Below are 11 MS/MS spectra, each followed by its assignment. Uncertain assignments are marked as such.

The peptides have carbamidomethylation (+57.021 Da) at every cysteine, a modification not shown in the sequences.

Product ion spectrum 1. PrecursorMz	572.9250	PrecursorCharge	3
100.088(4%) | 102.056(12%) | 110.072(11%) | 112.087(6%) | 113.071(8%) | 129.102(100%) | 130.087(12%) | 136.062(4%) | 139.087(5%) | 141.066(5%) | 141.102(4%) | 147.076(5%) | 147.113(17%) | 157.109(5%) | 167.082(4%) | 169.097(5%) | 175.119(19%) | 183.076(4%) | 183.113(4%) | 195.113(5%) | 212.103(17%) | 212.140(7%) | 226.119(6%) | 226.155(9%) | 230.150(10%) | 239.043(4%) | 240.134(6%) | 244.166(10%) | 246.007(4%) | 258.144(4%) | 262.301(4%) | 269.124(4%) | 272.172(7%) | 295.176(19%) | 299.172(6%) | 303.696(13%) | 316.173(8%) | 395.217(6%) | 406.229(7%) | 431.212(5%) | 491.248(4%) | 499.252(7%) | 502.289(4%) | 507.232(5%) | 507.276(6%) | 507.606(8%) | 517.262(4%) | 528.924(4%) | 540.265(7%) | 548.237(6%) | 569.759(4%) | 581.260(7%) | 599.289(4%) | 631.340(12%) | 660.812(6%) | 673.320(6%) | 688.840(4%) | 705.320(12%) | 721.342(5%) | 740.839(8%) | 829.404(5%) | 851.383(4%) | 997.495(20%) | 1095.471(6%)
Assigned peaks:
imm. E 102.056
y1-H2O 129.102
y1-NH3 130.087
y1 147.113
b2-H2O 212.140
b2 230.150
b3-H3PO4 299.172
y6++ 316.173
y4 406.229
y10-H3PO4++ 499.252
y5-NH3 517.262
precursor-H3PO4+++ 540.265
y10++ 548.237
y6 631.340
y12++ 660.812
y8-H3PO4 829.404
y10-H3PO4 997.495
y10 1095.471
Top hit: TKS[+79.9663]PKPAES[+79.9663]PQSATK, probability 0.70; alternatively T[+79.9663]KSPKPAES[+79.9663]PQSATK, probability 0.30
Too few site-determining ions to place the modification firmly.
Taxon: Homo sapiens | Neutral mass: 1715.753 Da

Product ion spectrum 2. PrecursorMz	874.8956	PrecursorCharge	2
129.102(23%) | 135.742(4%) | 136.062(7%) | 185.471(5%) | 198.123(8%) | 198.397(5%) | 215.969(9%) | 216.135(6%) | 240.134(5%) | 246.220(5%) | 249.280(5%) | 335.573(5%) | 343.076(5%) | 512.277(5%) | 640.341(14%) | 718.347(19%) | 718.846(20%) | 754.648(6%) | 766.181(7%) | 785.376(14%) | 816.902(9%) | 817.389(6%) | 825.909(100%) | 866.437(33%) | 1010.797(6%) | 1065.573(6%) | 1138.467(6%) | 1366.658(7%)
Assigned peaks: none made
Top hit: no confident match
Neutral mass: 1747.777 Da

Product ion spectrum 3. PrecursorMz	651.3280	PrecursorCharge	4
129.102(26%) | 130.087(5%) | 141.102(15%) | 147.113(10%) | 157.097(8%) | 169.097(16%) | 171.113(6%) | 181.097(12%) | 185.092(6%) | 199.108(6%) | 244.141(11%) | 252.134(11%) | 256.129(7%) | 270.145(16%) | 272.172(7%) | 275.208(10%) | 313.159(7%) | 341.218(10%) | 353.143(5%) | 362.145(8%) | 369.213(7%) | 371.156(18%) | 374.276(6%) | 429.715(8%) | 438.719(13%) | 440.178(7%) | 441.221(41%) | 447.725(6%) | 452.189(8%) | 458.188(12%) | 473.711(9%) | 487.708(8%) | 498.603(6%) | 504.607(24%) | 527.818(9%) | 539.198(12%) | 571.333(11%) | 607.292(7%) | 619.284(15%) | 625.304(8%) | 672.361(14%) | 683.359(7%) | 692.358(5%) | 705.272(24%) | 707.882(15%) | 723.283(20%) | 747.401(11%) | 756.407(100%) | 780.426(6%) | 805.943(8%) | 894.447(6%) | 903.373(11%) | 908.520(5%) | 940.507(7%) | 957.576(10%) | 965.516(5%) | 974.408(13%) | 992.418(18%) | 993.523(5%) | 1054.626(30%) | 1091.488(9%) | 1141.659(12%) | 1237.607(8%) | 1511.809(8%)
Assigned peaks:
y1-H2O 129.102
y1-NH3 130.087
internal PA-CO 141.102
y1 147.113
internal PS-CO 157.097
internal PA 169.097
internal AV 171.113
internal PT-H2O 181.097
internal PS 185.092
internal PT 199.108
b2 244.141
internal PTA-H2O 252.134
internal PAS 256.129
internal PTA 270.145
y2 275.208
b3-H3PO4 313.159
b6-H2O++ 353.143
b6++ 362.145
internal PTAV 369.213
internal PASD 371.156
y3 374.276
b4-H3PO4 441.221
b9-H3PO4++ 447.725
b8-H2O++ 452.189
internal PASDS 458.188
b9-H2O++ 487.708
y14+++ 504.607
y9++ 527.818
b4 539.198
y10++ 571.333
b6-H3PO4 625.304
y12++ 672.361
b6-H2O 705.272
y13++ 707.882
b6 723.283
y14-H2O++ 747.401
y14++ 756.407
y15++ 805.943
b9-H3PO4 894.447
b8-H2O 903.373
y18++ 940.507
y8 957.576
b9-H2O 974.408
b9 992.418
y9 1054.626
b10 1091.488
y10 1141.659
y14 1511.809
Top hit: RSS[+79.9663]QPSPTAVPASDSPPTKQEVKK, probability 0.85; alternatively RS[+79.9663]SQPSPTAVPASDSPPTKQEVKK, probability 0.15
Too few site-determining ions to place the modification firmly.
Mass error: +1.1 ppm | Matched intensity: 85% | Taxon: Homo sapiens | Neutral mass: 2601.283 Da

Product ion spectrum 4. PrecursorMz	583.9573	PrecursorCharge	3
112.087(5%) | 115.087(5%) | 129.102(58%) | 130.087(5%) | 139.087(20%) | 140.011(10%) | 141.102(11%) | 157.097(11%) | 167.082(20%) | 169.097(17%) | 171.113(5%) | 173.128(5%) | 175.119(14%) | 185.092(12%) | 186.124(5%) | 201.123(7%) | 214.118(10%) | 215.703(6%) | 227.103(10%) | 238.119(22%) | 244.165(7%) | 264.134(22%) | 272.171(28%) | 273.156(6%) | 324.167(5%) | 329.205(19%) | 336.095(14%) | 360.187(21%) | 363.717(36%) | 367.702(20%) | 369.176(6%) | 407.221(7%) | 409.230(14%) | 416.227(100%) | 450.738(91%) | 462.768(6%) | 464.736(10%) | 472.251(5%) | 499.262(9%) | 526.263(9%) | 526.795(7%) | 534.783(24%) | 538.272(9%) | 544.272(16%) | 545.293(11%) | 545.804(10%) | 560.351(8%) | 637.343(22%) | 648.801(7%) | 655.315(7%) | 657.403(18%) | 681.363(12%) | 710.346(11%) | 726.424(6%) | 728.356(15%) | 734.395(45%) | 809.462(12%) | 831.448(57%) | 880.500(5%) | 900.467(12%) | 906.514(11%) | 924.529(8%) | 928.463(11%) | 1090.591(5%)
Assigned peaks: none made
Top hit: no confident match
Neutral mass: 1748.850 Da

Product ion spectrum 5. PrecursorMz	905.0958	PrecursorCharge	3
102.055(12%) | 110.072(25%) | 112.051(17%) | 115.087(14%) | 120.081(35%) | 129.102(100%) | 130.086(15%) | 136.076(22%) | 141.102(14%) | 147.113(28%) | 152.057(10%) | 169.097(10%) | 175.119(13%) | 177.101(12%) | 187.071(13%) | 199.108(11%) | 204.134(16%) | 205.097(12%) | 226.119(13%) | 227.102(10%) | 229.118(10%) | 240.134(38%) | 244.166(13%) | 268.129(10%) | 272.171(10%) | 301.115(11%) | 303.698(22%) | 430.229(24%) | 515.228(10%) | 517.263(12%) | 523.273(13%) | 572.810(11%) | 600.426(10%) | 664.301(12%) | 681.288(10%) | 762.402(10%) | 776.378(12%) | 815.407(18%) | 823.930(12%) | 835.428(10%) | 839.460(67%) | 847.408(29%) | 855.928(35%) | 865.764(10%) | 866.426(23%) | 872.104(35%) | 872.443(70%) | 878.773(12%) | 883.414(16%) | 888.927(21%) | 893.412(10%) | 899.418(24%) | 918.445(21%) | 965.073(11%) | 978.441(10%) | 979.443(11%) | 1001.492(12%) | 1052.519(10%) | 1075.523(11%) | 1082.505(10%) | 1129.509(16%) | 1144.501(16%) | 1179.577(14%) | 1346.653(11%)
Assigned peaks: none made
Top hit: unassigned
Neutral mass: 2712.266 Da

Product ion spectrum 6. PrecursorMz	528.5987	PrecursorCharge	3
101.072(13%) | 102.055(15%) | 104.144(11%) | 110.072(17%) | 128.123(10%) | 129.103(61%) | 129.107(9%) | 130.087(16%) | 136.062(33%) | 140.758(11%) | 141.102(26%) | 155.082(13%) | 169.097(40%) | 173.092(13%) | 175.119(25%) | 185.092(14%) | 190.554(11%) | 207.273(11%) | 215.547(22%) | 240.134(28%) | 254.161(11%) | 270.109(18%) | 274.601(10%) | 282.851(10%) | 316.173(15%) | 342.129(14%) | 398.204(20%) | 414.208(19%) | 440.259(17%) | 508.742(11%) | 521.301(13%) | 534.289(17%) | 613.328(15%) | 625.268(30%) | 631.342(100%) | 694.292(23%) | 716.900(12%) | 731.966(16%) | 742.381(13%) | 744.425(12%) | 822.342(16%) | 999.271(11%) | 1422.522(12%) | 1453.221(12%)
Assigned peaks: none made
Top hit: none found
Neutral mass: 1582.774 Da

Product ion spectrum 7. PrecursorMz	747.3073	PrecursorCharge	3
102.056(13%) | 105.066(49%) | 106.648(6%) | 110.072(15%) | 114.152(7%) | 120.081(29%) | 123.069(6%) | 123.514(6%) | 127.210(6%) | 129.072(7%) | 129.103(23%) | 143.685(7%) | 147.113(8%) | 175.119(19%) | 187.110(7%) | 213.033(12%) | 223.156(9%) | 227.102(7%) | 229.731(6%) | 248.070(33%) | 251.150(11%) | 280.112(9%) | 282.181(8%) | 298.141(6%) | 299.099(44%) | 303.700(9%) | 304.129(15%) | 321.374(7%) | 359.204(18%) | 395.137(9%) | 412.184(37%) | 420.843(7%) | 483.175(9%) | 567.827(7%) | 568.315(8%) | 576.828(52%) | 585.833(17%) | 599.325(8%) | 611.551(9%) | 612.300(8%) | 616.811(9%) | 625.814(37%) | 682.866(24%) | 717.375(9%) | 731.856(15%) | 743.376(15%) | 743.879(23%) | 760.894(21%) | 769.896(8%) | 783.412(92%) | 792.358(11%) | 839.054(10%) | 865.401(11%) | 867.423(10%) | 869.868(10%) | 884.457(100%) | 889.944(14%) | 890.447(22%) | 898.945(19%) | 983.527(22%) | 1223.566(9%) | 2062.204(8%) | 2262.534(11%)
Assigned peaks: none made
Top hit: unassigned
Neutral mass: 2238.900 Da

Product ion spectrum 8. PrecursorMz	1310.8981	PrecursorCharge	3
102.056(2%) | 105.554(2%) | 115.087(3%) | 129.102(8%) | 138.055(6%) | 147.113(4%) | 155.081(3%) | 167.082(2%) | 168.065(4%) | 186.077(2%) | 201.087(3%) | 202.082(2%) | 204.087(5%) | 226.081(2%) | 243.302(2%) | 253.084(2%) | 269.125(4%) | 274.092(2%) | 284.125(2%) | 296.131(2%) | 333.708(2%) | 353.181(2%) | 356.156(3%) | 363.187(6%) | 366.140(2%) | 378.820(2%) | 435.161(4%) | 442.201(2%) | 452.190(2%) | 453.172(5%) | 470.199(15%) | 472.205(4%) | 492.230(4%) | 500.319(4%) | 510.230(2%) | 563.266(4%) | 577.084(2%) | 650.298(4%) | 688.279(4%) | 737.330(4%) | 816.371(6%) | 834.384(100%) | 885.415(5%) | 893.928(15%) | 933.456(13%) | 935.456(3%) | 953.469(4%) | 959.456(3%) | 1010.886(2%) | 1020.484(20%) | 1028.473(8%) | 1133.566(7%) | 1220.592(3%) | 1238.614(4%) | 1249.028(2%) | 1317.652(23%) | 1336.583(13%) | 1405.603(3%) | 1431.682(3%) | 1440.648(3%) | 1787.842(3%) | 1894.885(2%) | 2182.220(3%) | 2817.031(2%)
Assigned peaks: none made
Top hit: no confident match
Neutral mass: 3929.672 Da

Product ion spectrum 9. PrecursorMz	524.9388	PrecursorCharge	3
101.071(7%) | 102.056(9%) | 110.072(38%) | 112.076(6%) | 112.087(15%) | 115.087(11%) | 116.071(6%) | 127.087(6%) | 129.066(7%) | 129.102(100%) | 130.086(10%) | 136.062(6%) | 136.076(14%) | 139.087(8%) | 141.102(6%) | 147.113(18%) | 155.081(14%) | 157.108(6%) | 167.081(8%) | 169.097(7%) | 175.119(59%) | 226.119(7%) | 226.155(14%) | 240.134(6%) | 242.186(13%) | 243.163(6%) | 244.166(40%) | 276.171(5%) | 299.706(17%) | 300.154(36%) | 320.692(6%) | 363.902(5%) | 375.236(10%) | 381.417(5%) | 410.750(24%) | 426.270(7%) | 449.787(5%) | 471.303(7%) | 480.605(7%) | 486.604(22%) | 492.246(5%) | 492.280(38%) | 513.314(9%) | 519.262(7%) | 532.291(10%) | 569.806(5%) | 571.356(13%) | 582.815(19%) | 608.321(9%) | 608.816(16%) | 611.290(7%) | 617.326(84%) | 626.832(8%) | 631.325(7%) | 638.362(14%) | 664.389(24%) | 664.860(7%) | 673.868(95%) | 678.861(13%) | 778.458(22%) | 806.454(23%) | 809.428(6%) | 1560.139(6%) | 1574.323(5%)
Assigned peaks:
imm. Q 101.071
imm. H 110.072
imm. R-NH3 112.087
internal PA-CO 141.102
y1-H2O 157.108
internal PA 169.097
y1 175.119
internal PAA 240.134
b2 242.186
y7++ 410.750
precursor-H3PO4+++ 492.280
precursor-NH3+++ 519.262
y9++ 532.291
y10++ 582.815
y11-H3PO4++ 617.326
b11++ 631.325
y6 664.389
y12-H3PO4++ 673.868
Top hit: KLS[+79.9663]TQDRPAAIHR, probability 0.98
Mass error: +0.8 ppm | Matched intensity: 44% | Taxon: Homo sapiens | Neutral mass: 1571.795 Da

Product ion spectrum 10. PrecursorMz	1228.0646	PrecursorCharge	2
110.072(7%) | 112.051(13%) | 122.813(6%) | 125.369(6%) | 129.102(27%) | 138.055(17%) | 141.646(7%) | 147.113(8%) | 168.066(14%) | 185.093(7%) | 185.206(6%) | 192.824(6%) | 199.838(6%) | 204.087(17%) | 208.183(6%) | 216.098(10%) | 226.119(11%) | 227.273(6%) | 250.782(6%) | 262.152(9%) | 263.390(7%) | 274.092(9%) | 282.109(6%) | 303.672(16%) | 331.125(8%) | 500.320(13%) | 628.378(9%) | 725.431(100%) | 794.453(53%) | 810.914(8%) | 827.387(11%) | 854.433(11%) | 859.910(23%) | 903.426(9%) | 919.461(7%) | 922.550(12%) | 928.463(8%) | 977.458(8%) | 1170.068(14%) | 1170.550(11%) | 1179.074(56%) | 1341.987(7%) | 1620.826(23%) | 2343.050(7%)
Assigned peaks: none made
Top hit: unknown
Neutral mass: 2454.115 Da

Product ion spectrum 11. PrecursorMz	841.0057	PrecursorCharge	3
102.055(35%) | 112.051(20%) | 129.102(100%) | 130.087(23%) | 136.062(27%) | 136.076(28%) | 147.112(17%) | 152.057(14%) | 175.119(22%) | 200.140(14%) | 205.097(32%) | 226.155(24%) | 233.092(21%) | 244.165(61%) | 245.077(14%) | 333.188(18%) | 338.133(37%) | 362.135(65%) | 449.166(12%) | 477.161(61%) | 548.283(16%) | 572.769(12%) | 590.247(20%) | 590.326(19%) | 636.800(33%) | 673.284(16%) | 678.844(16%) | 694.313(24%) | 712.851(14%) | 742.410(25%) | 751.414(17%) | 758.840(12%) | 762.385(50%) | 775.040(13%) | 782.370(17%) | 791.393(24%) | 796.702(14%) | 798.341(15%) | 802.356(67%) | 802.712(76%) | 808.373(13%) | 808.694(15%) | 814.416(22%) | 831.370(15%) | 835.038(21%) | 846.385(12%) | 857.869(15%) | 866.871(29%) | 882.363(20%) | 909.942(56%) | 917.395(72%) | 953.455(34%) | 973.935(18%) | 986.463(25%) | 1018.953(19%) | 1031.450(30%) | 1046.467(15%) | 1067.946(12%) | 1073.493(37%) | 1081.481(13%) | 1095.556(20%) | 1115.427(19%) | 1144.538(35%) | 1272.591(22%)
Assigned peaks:
imm. E 102.055
imm. Y 136.076
y1 175.119
b2-H3PO4 233.092
internal ED 245.077
y3 333.188
b3-H3PO4 362.135
b4-H3PO4 477.161
y11++ 572.769
b5-H3PO4 590.247
y5 590.326
y13++ 636.800
y14++ 694.313
y15++ 758.840
y16++ 802.356
y7 814.416
y17-H2O++ 857.869
y17++ 866.871
y18++ 917.395
y19++ 973.935
y9 986.463
y20++ 1031.450
y10 1073.493
y11 1144.538
y13 1272.591
Top hit: S[+79.9663]YEDLTESEDGAASGDSHKEGTR, probability 0.99
Mass error: +1.1 ppm | Matched intensity: 44% | Taxon: Homo sapiens | Neutral mass: 2519.995 Da

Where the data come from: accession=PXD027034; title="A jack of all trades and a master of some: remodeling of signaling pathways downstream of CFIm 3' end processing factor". The sample comes from Homo sapiens. The study examines the signalling pathways downstream of the mammalian 3' end processing factor CFIm. Human cell lines with siRNA knockdown or stable overexpression of CFIm25 (NUDT21) or CFIm68 (CPSF6) were profiled by multi-omics, including TMT-labelled proteome and phosphoproteome analysis. These runs are phosphopeptide-enriched TMT pools that each combine several conditions. Note that the instrument was Q Exactive HF.